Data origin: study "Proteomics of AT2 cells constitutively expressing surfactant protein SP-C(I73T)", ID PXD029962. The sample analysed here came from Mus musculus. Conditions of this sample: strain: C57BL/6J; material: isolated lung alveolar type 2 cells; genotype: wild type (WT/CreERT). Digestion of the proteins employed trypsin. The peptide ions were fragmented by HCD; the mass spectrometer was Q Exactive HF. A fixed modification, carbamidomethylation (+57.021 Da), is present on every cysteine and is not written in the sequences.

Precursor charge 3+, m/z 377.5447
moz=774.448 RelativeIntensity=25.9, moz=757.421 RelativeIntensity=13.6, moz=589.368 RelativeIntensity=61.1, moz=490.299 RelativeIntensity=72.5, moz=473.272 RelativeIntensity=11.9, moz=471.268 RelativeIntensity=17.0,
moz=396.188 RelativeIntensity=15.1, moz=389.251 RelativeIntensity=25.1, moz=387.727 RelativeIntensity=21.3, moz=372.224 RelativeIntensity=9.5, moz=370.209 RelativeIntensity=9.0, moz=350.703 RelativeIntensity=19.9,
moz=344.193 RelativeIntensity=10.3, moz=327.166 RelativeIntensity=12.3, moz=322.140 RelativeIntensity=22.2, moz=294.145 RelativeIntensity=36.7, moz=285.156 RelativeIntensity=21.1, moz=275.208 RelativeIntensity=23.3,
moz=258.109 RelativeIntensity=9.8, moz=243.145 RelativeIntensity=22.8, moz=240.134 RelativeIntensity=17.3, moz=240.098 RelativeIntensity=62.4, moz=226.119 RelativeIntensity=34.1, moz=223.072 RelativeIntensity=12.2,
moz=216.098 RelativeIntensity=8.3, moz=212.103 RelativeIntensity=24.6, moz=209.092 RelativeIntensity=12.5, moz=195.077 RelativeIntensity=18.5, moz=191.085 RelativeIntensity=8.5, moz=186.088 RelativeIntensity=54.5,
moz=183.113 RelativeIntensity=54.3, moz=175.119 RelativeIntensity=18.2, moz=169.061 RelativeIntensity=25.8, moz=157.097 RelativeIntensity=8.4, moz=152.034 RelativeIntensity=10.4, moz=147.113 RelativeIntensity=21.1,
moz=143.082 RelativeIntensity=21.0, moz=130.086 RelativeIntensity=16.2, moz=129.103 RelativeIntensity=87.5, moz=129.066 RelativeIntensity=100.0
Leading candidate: EQVGQVTNKK
Certainty: almost certain
Close rivals: n/a
Modified residues: none | Calculated monoisotopic mass: 1129.6091 Da | Matched intensity: 49% | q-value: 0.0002 | Protein match: Ciliary rootlet coiled-coil protein 2 (Crocc2, F6XLV1) | Species: Mus musculus | Observed mass: 1129.612 Da | Order not shown by the fragments: E1-Q2, G4-Q5
Assignments:
moz=774.448 RelativeIntensity=25.9 assignment=y7+, moz=757.421 RelativeIntensity=13.6 assignment=y7-NH3+, moz=589.368 RelativeIntensity=61.1 assignment=y5+, moz=490.299 RelativeIntensity=72.5 assignment=y4+, moz=473.272 RelativeIntensity=11.9 assignment=y4-NH3+, moz=471.268 RelativeIntensity=17.0 assignment=?,
moz=396.188 RelativeIntensity=15.1 assignment=b4-H2O+, moz=389.251 RelativeIntensity=25.1 assignment=y3+, moz=387.727 RelativeIntensity=21.3 assignment=y7++, moz=372.224 RelativeIntensity=9.5 assignment=y3-NH3+, moz=370.209 RelativeIntensity=9.0 assignment=?, moz=350.703 RelativeIntensity=19.9 assignment=y6-NH3++,
moz=344.193 RelativeIntensity=10.3 assignment=int TNK, moz=327.166 RelativeIntensity=12.3 assignment=?, moz=322.140 RelativeIntensity=22.2 assignment=?, moz=294.145 RelativeIntensity=36.7 assignment=?, moz=285.156 RelativeIntensity=21.1 assignment=int QVG, moz=275.208 RelativeIntensity=23.3 assignment=y2+,
moz=258.109 RelativeIntensity=9.8 assignment=b2+, moz=243.145 RelativeIntensity=22.8 assignment=?, moz=240.134 RelativeIntensity=17.3 assignment=?, moz=240.098 RelativeIntensity=62.4 assignment=b2-H2O+, moz=226.119 RelativeIntensity=34.1 assignment=?, moz=223.072 RelativeIntensity=12.2 assignment=?,
moz=216.098 RelativeIntensity=8.3 assignment=?, moz=212.103 RelativeIntensity=24.6 assignment=?, moz=209.092 RelativeIntensity=12.5 assignment=?, moz=195.077 RelativeIntensity=18.5 assignment=?, moz=191.085 RelativeIntensity=8.5 assignment=?, moz=186.088 RelativeIntensity=54.5 assignment=?,
moz=183.113 RelativeIntensity=54.3 assignment=?, moz=175.119 RelativeIntensity=18.2 assignment=?, moz=169.061 RelativeIntensity=25.8 assignment=?, moz=157.097 RelativeIntensity=8.4 assignment=?, moz=152.034 RelativeIntensity=10.4 assignment=?, moz=147.113 RelativeIntensity=21.1 assignment=y1+,
moz=143.082 RelativeIntensity=21.0 assignment=?, moz=130.086 RelativeIntensity=16.2 assignment=y1-NH3+, moz=129.103 RelativeIntensity=87.5 assignment=y1-H2O+, moz=129.066 RelativeIntensity=100.0 assignment=?